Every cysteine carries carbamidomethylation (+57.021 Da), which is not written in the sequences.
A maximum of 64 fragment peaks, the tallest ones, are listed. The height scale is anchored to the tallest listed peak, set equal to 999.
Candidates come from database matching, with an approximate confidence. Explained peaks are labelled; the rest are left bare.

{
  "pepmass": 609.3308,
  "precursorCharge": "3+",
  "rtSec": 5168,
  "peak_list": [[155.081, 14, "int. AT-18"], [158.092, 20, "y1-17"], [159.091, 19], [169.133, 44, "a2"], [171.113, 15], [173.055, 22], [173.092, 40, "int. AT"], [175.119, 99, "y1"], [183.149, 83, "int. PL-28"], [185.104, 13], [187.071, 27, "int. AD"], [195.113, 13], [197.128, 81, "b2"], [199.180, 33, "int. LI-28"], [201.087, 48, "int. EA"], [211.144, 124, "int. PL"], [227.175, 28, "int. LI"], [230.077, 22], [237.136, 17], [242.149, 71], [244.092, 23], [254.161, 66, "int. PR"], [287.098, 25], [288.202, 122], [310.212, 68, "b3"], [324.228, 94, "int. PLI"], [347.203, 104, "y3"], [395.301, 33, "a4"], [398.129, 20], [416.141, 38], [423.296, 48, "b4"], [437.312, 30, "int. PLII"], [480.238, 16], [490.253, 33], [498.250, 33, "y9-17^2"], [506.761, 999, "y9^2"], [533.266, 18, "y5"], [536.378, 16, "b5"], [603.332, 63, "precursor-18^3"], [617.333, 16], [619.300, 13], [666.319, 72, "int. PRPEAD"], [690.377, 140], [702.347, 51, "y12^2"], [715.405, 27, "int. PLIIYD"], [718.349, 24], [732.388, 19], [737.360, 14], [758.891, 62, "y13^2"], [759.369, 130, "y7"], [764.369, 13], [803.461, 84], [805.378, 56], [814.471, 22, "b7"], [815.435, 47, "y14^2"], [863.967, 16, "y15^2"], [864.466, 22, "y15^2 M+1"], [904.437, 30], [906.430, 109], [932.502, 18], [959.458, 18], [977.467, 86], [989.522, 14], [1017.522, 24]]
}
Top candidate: VPLIIYDPRPEADATR (99%)
PTMs: none
Share of listed intensity explained: 70%
Backbone bonds with an ion: 10 of 15
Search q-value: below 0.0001
Protein: Sulfatase family protein (SPO3593, Q5LMH0)
Location: 349-364
Neutral mass: 1824.971 Da
Apparently also in the isolation window: DGGGEISLSDLR/2 at m/z 609.80, with b2 173.055, b3 230.077, b4 287.098, y2 288.202, b5 416.141, y6 690.377, y7 803.461, y8 932.502, y9 989.522

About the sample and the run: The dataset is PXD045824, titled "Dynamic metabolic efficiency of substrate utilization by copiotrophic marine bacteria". The study's record names Alteromonas macleodii and Ruegeria pomeroyi DSS-3. Sample conditions: strain: DSS-3; material: cells; medium: acetate. Proteolysis was carried out with trypsin. Data were collected on Orbitrap Fusion.